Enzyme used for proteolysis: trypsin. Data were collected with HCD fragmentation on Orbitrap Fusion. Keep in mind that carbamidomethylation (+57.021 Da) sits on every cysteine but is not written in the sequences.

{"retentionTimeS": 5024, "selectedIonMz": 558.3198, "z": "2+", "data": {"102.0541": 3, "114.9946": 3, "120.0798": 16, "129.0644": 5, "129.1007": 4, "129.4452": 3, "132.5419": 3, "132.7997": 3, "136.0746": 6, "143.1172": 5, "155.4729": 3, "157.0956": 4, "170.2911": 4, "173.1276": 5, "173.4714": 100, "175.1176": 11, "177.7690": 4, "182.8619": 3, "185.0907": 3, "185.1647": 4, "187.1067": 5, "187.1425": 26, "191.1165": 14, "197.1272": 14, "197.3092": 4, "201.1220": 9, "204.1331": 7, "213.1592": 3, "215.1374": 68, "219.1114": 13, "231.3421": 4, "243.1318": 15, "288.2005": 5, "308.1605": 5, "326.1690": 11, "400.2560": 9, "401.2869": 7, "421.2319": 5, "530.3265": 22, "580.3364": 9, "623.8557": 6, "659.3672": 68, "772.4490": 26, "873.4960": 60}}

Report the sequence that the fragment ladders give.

Given a precursor m/z of 558.3198 and a charge of 2+, the neutral mass equals 1114.625 Da.

The y ions, taken from the C-terminus, build up from water plus a proton (19.018):
y1 175.1176: +156.0998 = R
y2 288.2005: +113.0829 = L/I
y3 401.2869: +113.0864 = L/I
y4 530.3265: +129.0396 = E
y5 659.3672: +129.0407 = E
y6 772.4490: +113.0818 = L/I
y7 873.4960: +101.0470 = T
Gap between the last y ion and the whole peptide (MH+): 242.14 = a gap that could be E + L/I, or K + N

These steps get as far as {242.14}TLEELLR, leaving the gaps open. Leu and Ile weigh the same, so both are written L.

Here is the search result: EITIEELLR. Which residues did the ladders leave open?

EI weighs 242.127, for the gap of 242.14.
Calculated mass 1114.623 Da; observed 1114.625 Da.

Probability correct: 99%
Fragment ions:
mz,ion
175.1176,y1
288.2005,y2
401.2869,y3
530.3265,y4
659.3672,y5
772.4490,y6
873.4960,y7
243.1318,b2
326.1690,b3-H2O
102.0541,a1
215.1374,a2